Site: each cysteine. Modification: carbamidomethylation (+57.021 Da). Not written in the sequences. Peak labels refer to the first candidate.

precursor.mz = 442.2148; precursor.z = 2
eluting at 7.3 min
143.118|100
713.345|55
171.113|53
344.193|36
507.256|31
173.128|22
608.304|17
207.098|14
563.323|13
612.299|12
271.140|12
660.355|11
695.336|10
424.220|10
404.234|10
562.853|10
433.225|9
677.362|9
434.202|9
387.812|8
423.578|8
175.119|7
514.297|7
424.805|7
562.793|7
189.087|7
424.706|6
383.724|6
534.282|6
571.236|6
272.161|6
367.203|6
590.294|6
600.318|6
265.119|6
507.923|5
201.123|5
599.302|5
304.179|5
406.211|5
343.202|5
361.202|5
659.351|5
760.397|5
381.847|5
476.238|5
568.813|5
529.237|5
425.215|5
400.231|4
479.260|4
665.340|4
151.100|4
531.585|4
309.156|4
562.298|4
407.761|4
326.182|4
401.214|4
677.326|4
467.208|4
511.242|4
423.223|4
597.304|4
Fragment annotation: none made
Interpretation: none found
Measured neutral mass: 882.415 Da

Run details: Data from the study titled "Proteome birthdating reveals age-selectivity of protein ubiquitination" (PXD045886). The sample under study is from Homo sapiens. Sample conditions: treatment: vehicle (DMSO). The digesting enzyme was trypsin. Peptides were fragmented with HCD and the spectra were recorded on Orbitrap Fusion Lumos.